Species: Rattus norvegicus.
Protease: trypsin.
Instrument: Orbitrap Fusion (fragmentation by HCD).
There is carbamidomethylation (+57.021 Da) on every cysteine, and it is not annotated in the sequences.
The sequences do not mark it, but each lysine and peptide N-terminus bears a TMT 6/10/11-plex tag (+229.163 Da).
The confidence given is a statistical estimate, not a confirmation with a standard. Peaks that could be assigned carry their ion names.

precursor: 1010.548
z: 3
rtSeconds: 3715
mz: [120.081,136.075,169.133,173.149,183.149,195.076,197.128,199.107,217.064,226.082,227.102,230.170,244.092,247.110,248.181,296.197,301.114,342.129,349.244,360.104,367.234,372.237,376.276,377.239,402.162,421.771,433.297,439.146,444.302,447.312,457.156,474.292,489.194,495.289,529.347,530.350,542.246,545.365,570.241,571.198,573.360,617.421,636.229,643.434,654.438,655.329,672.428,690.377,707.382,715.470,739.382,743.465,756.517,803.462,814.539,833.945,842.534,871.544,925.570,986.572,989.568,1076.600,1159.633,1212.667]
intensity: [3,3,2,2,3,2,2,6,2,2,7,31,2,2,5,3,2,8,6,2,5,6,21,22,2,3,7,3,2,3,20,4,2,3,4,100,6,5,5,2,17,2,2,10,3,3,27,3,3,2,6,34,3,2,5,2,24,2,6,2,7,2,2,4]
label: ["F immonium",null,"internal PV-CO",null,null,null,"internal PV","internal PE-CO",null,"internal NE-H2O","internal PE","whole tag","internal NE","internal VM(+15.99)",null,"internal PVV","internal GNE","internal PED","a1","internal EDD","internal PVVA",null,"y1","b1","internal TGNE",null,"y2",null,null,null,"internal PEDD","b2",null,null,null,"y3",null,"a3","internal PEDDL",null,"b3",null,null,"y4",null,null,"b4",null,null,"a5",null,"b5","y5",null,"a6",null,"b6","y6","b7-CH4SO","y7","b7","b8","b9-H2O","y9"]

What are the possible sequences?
{"FPVVAVM(+15.99)STGNELLNPEDDLLPGK": "very high, 99%"}

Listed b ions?
b1, b2, b3, b4, b5, b6, b7 and b8.